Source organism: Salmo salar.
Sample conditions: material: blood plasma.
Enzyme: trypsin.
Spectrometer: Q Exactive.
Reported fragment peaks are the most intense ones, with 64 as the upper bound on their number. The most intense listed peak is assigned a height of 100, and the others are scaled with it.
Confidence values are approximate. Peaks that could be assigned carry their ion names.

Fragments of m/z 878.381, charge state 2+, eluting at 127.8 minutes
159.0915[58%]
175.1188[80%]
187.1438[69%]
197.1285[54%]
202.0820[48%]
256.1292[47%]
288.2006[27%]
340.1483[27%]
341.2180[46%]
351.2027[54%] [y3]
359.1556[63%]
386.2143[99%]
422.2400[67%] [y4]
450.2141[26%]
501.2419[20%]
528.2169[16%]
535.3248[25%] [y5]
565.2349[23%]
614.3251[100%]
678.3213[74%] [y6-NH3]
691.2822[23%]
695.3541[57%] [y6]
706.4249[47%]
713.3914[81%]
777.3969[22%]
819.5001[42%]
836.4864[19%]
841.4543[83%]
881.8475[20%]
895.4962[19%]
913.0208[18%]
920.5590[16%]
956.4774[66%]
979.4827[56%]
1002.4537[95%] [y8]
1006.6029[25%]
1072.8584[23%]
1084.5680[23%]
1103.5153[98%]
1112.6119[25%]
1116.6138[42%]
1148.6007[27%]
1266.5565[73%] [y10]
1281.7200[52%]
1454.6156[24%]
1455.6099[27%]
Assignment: DGIGM(+15.99)YTC(+57.02)FC(+57.02)LAGFK, 99%
Modified residues: oxidation on M5, carbamidomethylation on C8 and carbamidomethylation on C10; Elemental formula: C77H114N18O23S3; Calculated mass: 1754.7466 Da; Intensity explained: 21%; Cleavages seen: 6 of 14; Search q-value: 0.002; Protein: coagulation factor Xa (f10, A0A1S3MXE9); Species: Salmo salar; Observed mass: 1754.747 Da; Residues the ladder does not order: D1-M5, Y6-T7, C8-F9, G13-K15